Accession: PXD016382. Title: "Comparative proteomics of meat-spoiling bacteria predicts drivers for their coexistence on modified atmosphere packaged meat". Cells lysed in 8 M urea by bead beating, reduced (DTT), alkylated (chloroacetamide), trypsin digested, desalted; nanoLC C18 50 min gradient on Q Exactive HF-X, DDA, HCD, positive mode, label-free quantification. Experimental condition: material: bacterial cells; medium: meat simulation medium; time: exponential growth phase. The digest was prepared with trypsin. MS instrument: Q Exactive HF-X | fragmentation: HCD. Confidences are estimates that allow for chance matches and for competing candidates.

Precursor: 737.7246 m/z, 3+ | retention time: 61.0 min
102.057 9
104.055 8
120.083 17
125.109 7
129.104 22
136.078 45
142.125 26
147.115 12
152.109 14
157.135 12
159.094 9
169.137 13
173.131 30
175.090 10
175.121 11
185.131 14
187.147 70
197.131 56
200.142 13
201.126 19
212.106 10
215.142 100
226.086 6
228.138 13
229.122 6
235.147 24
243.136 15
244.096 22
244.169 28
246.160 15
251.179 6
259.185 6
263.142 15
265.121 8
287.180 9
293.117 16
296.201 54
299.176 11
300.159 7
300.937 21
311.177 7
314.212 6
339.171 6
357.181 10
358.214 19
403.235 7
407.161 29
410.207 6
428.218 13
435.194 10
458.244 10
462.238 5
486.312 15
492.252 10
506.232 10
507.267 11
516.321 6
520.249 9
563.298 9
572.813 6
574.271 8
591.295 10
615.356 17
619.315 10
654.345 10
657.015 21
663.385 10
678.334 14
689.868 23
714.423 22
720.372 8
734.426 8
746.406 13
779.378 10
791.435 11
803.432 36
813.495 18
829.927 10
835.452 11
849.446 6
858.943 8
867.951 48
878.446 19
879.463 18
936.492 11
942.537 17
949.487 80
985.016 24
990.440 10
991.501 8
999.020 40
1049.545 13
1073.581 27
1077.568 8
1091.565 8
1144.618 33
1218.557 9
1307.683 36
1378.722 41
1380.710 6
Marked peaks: 215.14 b2, 949.49 y16 2+, 187.15 a2, 197.13 b2-H2O, 296.20 b3-H2O, 867.95 y15 2+, 136.08 Imm-Y, 1378.72 y12, 999.02 y17 2+, 803.43 y14 2+, 1307.68 y11, 1144.62 y10, 173.13 int(TV-CO), 407.16 int(YEN), 244.17 y2, 1073.58 y9, 235.15 y4-NH3 2+, 689.87 y12 2+, 129.10 y1-H2O, 244.10 int(EN), 714.42 y6, 201.13 int(TV), 358.21 y3, 813.50 y7, 942.54 y8, 615.36 y5, 293.12 int(YE), 263.14 int(VY), 486.31 y4, 185.13 int(IA), 746.41 y13 2+, 1049.55 y18 2+, 228.14 int(NI), 428.22 int(ENIA), 200.14 int(NI-CO), 157.14 int(IA-CO), 147.12 y1, 299.18 y5-H2O 2+, 212.11 int(NP), 357.18 int(ENI), 506.23 int(VYEN), 654.35 y11 2+, 520.25 int(YENI), 102.06 Imm-E, 720.37 b6, 104.06 Imm-M, 858.94 y15-H2O 2+, 265.12 int(YE-CO), 339.17 int(ENI-H2O), 572.81 y10 2+, 314.21 b3, 229.12 int(EV), 226.09 int(EN-H2O), 462.24 int(NIAY)
Potential peptides: {"LTVYENIAYAMEVVEKNPK": "high"}
Theoretical neutral mass: 2210.1293 Da; Error: +10.2 ppm; Backbone bonds with an ion: 18 of 18; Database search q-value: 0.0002; Measured neutral mass: 2210.152 Da; Order taken from the database: none